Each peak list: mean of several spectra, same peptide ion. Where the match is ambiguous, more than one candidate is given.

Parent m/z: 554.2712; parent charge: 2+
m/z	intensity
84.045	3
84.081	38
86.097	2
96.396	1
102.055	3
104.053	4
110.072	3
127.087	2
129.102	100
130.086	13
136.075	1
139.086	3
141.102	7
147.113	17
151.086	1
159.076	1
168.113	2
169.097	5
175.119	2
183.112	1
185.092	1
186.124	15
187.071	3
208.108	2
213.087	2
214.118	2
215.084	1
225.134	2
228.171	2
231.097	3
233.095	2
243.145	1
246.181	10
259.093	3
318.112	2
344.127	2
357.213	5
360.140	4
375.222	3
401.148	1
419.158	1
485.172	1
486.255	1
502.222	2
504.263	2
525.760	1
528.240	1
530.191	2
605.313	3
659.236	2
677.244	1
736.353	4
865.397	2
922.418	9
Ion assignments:
- 147.113: y1 +K
- 246.181: y2 +V
- 375.222: y3 +E
- 504.263: y4 +E
- 605.313: y5 +T
- 736.353: y6 +M
- 865.397: y7 +E
- 922.418: y8 +G
- 525.760: y9(2+) +K
- 186.124: b2 +GK
- 243.145: b3 +G
- 129.102: y1-18
- 130.086: y1-17
- 228.171: y2-18
- 357.213: y3-18
- 486.255: y4-18
- 168.113: b2-18
- 169.097: b2-17
- 225.134: b3-18
- 318.112: internal GEM
- 360.140: internal TEE
- 419.158: internal GEMT
- 84.045: E-18 immonium
- 84.081: K-17 immonium
- 102.055: E immonium
- 104.053: M immonium
Assignment: GKGEMTEEVK
Probability correct: 0.99
Close rivals: -
Molecular formula: C45H78N12O18S
Calculated mass: 1106.5278 Da
Residues the ladder does not order: none

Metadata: Source species: Escherichia coli. Note that fragmentation was by HCD.